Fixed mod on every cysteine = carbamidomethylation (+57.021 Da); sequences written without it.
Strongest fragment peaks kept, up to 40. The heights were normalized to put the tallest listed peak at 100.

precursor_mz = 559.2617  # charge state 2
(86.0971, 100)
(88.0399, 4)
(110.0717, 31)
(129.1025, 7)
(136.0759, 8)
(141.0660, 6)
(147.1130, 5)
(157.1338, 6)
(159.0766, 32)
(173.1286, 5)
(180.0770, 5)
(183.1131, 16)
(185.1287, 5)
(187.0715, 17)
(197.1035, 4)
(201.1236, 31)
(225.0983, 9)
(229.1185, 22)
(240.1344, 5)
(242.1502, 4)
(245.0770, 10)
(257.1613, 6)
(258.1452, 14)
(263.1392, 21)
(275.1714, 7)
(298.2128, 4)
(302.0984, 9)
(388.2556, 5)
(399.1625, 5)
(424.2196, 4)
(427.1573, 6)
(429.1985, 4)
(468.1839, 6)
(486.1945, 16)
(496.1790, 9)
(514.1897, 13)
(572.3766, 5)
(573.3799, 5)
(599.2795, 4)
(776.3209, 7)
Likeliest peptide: LDISSDSHPF, probability 0.50
Peak assignments:
| m/z | ion |
|---|---|
| 86.0971 | L/I immonium |
| 88.0399 | D immonium |
| 110.0717 | H immonium |
| 197.1035 | SH-28 internal |
| 201.1236 | a2 |
| 225.0983 | SH internal |
| 229.1185 | b2 |
| 263.1392 | y2 |
| 427.1573 | SDSH internal |
| 776.3209 | y7 |

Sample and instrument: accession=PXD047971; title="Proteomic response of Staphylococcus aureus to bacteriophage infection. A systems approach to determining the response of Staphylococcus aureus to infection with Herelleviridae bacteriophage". The analysed material came from Staphylococcus aureus. Cells were lysed with lysostaphin and deoxycholate, reduced with TCEP, alkylated with chloroacetamide, precipitated with chloroform-methanol, digested with trypsin and desalted on C18. Analysis was by nanoLC reversed-phase C18 on a Q Exactive HF-X with nano-ESI. The protein sample was treated with trypsin for digestion.